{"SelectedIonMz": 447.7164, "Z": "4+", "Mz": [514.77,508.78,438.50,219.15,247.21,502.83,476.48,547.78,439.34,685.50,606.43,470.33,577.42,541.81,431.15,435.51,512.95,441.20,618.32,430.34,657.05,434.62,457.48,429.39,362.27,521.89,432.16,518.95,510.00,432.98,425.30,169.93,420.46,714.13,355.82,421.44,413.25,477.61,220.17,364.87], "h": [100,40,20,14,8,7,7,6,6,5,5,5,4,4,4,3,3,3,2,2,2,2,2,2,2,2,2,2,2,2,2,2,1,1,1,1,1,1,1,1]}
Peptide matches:
  FVDGGTEQHTQYIHR, 0.99
Mods: none
Molecular formula: C78H114N24O25
Calculated mass: 1786.8387 Da
Precursor error: -1.2 ppm
Backbone bonds with an ion: 4 of 14
Residues whose order the peaks leave open: F1-V2, D3-G4, E7-R15
Peak labels:
y9(2+)	606.43
y10(2+)	657.05
y10(3+)	438.50
y11(2+)	685.50
y13(3+)	514.77
b2	247.21
b6	577.42
y13-H2O(3+)	508.78
a2	219.15

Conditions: Species sampled: Magallana gigas. The study asks how hypoxia-reoxygenation stress changes mitochondrial function and the mitochondrial proteome and phosphoproteome of the hypoxia-tolerant Pacific oyster. Gill mitochondria from oysters exposed to normoxia (control), 24 h hypoxia, or hypoxia followed by 1 h reoxygenation were analysed. Total mitochondrial proteome (n=3 per condition) and phosphoprotein-enriched fractions (n=5 per condition) were measured. Sample conditions: material: gill mitochondria; extract: phosphoprotein-enriched mitochondrial proteins. The protease here was trypsin. Expect fragment mass errors of up to 0.5 m/z.